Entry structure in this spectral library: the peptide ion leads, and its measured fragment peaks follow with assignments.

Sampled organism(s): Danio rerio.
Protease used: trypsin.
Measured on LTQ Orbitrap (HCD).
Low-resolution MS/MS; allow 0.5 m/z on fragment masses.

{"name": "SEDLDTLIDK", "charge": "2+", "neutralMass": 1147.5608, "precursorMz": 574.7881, "peaks": [[129.2,12,"y1-H2O"],[130.1,13,"y1-NH3"],[136.1,12],[147.2,18,"y1"],[171.2,37],[189.1,81,"a2"],[201.1,22],[215.1,12],[217.1,56,"b2"],[227.1,13],[245.1,13,"y2-NH3"],[262.1,26,"y2"],[314.2,9,"b3-H2O"],[330.2,8],[332.1,45,"b3"],[344.2,8],[360.0,8],[375.3,17,"y3"],[400.3,9],[401.3,10],[412.5,12],[427.1,10,"b4-H2O"],[440.3,20],[443.3,8],[558.4,20],[565.6,25],[587.3,26],[589.3,18,"y5"],[632.3,5],[661.2,7,"b6"],[671.3,6],[674.4,13],[675.6,6],[693.3,5],[704.3,45,"y6"],[705.3,16,"y6 13C"],[746.4,10],[777.4,8],[789.5,11],[790.5,6],[817.5,26,"y7"],[818.5,12,"y7 13C"],[863.4,8],[864.5,15],[865.4,13],[886.4,7],[904.5,23],[905.5,8],[907.4,9],[932.5,100,"y8"],[933.4,46,"y8 13C"],[977.4,9],[1018.2,3],[1033.6,3],[1034.4,5],[1036.5,3],[1049.6,6],[1061.6,3,"y9"]]}
Probability: 0.99

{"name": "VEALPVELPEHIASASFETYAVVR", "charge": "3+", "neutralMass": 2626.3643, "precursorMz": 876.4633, "peaks": [[133.0,14],[169.1,8],[175.1,6,"y1"],[177.0,8],[197.3,8],[201.1,14,"a2"],[215.3,6],[221.1,7],[229.1,31,"b2"],[284.2,6],[299.2,6],[300.1,43,"b3"],[315.3,6],[326.3,9],[327.3,5],[331.3,5],[385.3,10],[413.1,6,"b4"],[439.2,9],[444.4,6,"y4"],[497.2,5],[510.4,5],[577.6,8],[590.0,6],[591.6,6],[598.6,5],[610.2,7],[627.8,5],[639.5,5],[655.0,6],[674.8,4],[708.4,8,"y6"],[716.3,6],[774.4,6],[776.0,10,"y14++"],[790.3,5],[791.9,6],[813.2,5],[840.3,6,"y15++"],[858.3,6],[867.7,5],[889.2,17,"y16++"],[915.4,8],[945.5,6,"y17++"],[946.4,5],[984.6,4,"y8"],[994.6,14],[995.6,8],[1010.2,10,"y18++"],[1059.6,8,"y19++ or b10-H2O"],[1071.5,7,"y9"],[1073.6,7],[1099.3,7],[1108.3,100,"y20++"],[1109.2,10],[1164.6,8,"y21++"],[1165.8,4],[1229.5,7,"y11"],[1230.6,6,"y11 13C"],[1300.7,22,"y12"],[1301.6,7,"y12 13C"],[1413.8,8,"y13"],[1777.0,7,"y16"],[1778.0,6,"y16 13C"]]}
Probability: 0.99

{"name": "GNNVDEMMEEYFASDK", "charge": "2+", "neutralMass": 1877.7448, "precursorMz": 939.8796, "peaks": [[127.1,10],[129.1,12,"y1-H2O"],[147.1,13,"y1"],[172.0,31,"b2"],[173.0,9],[186.1,15],[229.1,11],[258.1,15,"a3"],[262.2,13,"y2"],[269.1,19,"b3-NH3"],[286.2,65,"b3"],[287.1,10],[323.1,19],[340.2,18],[349.2,34,"y3"],[350.3,10,"y3 13C"],[357.1,52,"a4"],[385.2,21,"b4"],[420.3,42,"y4"],[421.2,9,"y4 13C"],[422.2,10],[444.2,10],[478.2,10],[483.2,14,"b5-NH3"],[549.2,12],[551.4,9,"y9-H2O++"],[567.2,52,"y5"],[568.2,9,"y5 13C"],[594.2,12],[612.2,14,"b6-NH3"],[629.4,9],[689.5,10],[690.5,11,"y11++"],[693.5,9],[694.5,11],[710.5,10],[713.4,11],[729.4,10],[730.3,33,"y6"],[743.1,16],[753.4,13],[805.3,10],[859.4,19,"y7"],[886.5,9],[894.8,8],[898.6,8],[922.3,9],[970.4,10],[988.5,40,"y8"],[989.4,12,"y8 13C"],[1119.4,68,"y9"],[1120.4,16,"y9 13C"],[1125.2,10],[1153.7,12],[1209.9,8],[1223.5,8],[1250.6,39,"y10"],[1251.5,16,"y10 13C"],[1379.5,23,"y11"],[1380.6,10,"y11 13C"],[1476.4,8,"y12-H2O"],[1494.6,100,"y12"],[1495.6,49,"y12 13C"],[1593.6,10,"y13"]]}
Probability: 0.99